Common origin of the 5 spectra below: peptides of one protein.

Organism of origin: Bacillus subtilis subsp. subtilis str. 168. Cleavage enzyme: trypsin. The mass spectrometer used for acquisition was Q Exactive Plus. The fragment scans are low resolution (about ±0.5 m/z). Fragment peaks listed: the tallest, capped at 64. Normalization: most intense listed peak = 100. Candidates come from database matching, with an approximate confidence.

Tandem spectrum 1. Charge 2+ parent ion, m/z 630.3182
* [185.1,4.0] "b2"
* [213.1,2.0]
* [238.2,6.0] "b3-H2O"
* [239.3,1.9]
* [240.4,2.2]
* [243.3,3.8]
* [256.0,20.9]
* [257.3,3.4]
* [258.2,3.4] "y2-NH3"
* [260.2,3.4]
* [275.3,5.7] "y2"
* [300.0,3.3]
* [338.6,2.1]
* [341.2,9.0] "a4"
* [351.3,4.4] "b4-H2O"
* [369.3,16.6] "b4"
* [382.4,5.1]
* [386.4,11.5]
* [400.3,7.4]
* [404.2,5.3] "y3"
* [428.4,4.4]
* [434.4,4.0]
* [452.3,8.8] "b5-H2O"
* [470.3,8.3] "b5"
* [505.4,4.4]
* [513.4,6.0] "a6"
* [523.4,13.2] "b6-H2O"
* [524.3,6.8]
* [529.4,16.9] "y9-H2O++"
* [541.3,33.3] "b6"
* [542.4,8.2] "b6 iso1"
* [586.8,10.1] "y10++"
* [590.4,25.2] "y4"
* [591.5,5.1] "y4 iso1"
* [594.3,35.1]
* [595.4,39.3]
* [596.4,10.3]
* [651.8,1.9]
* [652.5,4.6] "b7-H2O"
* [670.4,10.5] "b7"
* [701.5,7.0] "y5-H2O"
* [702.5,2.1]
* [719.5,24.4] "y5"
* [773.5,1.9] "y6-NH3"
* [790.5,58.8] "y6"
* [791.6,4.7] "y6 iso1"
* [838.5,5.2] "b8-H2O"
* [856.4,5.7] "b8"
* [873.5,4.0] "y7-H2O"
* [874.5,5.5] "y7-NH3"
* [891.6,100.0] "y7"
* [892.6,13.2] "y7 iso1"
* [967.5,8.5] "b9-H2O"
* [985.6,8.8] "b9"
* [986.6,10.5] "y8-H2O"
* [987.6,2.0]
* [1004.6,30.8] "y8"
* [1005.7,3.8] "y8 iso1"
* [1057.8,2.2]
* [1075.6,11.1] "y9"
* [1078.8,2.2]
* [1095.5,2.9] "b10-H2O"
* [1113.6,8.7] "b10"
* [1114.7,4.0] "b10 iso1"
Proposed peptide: SPALTAEWEQK
How sure: very high

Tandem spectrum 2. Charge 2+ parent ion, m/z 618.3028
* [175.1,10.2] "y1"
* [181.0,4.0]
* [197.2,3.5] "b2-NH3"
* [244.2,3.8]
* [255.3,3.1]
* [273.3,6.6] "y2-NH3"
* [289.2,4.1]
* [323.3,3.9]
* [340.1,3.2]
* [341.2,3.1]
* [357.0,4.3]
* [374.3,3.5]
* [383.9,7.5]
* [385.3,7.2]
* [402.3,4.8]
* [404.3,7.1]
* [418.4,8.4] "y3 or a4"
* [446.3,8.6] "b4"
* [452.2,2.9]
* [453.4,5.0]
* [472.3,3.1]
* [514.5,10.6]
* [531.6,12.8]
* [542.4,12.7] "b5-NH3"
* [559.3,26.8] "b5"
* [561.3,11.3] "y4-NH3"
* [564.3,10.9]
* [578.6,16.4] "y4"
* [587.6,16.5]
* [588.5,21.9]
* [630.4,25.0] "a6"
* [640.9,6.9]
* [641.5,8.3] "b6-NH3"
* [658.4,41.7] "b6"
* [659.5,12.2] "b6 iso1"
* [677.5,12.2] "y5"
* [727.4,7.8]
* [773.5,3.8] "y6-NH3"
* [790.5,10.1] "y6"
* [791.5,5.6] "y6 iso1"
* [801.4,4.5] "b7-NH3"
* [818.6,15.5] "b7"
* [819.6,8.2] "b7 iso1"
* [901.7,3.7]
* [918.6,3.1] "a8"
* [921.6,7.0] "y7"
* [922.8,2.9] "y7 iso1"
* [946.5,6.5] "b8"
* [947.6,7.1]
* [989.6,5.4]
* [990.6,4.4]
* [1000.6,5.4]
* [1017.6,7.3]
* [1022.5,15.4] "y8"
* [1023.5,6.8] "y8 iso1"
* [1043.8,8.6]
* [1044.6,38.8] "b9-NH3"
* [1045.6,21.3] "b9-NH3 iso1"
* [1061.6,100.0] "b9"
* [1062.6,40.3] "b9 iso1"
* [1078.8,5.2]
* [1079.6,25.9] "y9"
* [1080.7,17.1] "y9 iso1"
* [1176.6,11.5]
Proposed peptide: RGTMLVC[+57.0215]QDR
How sure: very high

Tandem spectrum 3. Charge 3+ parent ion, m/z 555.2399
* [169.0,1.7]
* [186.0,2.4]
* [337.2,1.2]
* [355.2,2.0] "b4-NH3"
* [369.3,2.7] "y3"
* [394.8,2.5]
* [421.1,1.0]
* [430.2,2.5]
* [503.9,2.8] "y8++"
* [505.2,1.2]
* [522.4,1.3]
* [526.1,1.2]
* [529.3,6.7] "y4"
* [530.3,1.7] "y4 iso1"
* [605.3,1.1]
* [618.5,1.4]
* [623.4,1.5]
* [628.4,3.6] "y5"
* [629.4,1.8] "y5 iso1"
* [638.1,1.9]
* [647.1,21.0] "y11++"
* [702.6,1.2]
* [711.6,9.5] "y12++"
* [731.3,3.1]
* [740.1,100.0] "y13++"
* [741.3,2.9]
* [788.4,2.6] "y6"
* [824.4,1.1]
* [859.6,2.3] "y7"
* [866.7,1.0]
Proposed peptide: GQGEGQTFAC[+57.0215]VC[+57.0215]GHR
How sure: very high

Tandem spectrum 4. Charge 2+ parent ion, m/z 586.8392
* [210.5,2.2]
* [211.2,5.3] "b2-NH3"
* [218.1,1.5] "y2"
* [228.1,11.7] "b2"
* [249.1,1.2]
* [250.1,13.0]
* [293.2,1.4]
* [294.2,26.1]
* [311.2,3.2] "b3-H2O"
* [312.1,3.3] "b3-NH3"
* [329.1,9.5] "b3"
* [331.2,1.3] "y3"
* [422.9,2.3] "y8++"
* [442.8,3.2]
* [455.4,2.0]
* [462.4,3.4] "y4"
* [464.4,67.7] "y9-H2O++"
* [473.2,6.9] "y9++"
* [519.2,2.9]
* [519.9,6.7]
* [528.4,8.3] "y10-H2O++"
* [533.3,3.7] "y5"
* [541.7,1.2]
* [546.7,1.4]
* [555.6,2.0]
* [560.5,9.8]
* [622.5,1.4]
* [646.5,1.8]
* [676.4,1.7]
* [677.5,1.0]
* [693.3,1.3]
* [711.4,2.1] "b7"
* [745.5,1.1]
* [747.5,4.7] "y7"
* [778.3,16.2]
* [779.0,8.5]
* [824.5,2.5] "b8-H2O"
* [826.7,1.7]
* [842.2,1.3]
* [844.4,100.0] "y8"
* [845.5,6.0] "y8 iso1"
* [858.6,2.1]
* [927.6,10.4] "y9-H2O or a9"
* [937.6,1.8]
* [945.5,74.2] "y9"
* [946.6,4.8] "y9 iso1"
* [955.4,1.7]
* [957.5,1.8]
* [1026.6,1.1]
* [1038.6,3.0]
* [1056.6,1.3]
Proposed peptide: VQTPTLAMIAK
How sure: very high

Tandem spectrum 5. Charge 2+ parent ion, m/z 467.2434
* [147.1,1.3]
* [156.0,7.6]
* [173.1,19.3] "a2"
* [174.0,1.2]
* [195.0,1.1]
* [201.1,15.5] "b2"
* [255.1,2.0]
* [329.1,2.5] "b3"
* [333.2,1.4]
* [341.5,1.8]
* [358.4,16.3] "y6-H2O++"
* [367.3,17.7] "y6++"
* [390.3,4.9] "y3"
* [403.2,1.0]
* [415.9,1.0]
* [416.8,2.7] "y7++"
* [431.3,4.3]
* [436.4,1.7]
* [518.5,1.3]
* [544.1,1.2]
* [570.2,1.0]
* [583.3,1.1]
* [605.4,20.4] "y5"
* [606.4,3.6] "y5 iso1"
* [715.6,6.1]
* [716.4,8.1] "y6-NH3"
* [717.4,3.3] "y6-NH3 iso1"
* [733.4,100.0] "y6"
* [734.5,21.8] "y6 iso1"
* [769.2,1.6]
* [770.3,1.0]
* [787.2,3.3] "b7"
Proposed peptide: TVQSQGWK
How sure: very high

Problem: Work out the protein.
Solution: DNA topoisomerase 3 (topB, P96583).

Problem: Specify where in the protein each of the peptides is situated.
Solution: VQTPTLAMIAK (191-201), TVQSQGWK (425-432), SPALTAEWEQK (557-567), RGTMLVCQDR (627-636), GQGEGQTFACVCGHR (663-677).

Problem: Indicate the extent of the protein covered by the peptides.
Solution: They cover 55 of 727 residues (8%).